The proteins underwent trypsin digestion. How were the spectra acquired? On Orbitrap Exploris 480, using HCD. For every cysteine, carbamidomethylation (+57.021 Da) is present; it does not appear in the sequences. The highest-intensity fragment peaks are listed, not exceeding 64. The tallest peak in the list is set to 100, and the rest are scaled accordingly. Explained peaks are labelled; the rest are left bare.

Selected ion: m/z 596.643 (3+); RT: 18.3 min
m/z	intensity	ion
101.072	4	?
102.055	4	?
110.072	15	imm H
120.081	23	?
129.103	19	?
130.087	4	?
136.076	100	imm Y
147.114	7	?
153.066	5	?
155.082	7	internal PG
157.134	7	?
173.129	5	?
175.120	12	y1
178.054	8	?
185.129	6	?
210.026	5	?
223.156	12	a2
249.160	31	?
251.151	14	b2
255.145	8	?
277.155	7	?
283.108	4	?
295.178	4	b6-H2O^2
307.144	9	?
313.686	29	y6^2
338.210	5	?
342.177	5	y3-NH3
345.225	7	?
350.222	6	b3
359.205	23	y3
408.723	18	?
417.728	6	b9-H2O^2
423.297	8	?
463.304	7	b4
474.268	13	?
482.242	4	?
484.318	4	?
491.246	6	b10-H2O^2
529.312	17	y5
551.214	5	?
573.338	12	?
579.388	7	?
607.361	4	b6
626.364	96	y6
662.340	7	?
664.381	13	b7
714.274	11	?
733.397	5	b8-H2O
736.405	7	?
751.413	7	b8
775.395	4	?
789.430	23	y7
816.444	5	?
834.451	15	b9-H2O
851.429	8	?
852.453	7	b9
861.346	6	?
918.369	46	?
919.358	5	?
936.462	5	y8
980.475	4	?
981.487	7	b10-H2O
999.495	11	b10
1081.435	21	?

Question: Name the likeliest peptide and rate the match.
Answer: HIVLSGGSTM[+15.9949]YPGLPSR (prob. 0.99)
Probably mixed in: NKDQGTYEDYVEGLR, charge 3, m/z 596.28; its peaks: 345.23 is y3, 474.27 is y4, 573.34 is y5, 736.41 is y6, 851.43 is y7, 980.48 is y8